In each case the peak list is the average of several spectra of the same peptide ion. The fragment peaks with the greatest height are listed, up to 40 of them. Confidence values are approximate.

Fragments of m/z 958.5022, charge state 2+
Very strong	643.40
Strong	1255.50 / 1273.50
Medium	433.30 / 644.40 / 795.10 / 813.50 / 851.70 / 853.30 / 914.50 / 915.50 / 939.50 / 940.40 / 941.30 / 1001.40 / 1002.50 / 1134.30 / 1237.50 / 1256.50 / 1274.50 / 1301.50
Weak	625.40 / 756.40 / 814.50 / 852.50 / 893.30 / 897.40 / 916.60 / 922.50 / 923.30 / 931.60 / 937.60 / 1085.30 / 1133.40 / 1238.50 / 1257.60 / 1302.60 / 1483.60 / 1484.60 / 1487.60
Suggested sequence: TLLTGEGGGESTGLPLTQGK (confidence 99%)
Elemental formula: C81H138N22O31
Calculated mass: 1914.9898 Da
Backbone bonds with an ion: 10 of 19
Residues the ladder does not order: T1-L2, G5-E6, G7-E10, P15-L16, T17-K20
Annotated peaks:
- y4, 433.30
- y6-H2O, 625.40
- y6, 643.40
- y7, 756.40
- y17++, 795.10
- y8, 813.50
- y8 isotope, 814.50
- y18++, 851.70
- b10-H2O or y9-NH3, 897.40
- y9, 914.50
- b10, 915.50
- b10 isotope, 916.60
- y10, 1001.40
- b12-H2O, 1085.30
- b14-H2O, 1255.50
- b14-H2O isotope, 1256.50
- b14, 1273.50
- b14 isotope, 1274.50
- y14, 1301.50
- y14 isotope, 1302.60
- b16, 1483.60
- b16 isotope, 1484.60
- y16, 1487.60

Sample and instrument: The sample derives from Rattus norvegicus. Fragmented using CID. Fragment masses are of low resolution, good to about 0.5 m/z.